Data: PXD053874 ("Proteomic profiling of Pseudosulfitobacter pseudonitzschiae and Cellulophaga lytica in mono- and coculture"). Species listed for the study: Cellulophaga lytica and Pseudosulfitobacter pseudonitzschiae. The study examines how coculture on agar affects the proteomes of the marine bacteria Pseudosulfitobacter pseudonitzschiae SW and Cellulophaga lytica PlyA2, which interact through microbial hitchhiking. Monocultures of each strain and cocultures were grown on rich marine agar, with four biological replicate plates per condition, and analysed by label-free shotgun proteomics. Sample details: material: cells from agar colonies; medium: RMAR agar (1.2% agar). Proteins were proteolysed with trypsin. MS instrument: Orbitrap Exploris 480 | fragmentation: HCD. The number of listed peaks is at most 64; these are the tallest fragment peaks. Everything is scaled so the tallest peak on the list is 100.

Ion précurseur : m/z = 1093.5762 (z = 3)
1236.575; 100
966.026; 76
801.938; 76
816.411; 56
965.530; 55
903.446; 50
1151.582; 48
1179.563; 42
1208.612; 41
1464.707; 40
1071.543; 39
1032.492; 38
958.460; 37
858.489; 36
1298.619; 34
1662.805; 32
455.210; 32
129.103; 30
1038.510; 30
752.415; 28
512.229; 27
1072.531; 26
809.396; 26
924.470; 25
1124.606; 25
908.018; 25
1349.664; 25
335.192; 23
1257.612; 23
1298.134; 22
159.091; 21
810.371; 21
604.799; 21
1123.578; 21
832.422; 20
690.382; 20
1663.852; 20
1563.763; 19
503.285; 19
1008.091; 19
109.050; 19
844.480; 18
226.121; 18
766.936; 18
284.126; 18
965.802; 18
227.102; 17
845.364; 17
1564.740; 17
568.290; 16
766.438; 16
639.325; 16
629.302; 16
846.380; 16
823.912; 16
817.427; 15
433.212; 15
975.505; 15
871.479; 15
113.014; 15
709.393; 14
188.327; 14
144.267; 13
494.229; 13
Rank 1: TKFEALGLDKSLLDAIVDLGFESPSEVQEK
How sure: fairly high, 90%
Modifications: none | Precursor mass error: +3.0 ppm | Matched intensity: 42% | Bonds covered: 12 of 29 | From protein: RNA helicase (Celly_0324, F0RHQ0) | Location: 2-31 | Residues whose order the peaks leave open: T1-L6, G7-D9, K10-A15, P24-E26, V27-K30
What each peak is: 1236.575 (y11) | 966.026 (b18++ iso1) | 801.938 (b15++) | 816.411 (y7) | 965.530 (b18++) | 903.446 (y8) | 1179.563 (y10) | 1464.707 (y13) | 1032.492 (y9) | 858.489 (b16++) | 129.103 (y1-H2O) | 908.018 (b17++) | 1349.664 (y12) | 690.382 (b6) | 1563.763 (y14) | 503.285 (y4) | 433.212 (internal DLGF) | 975.505 (b9)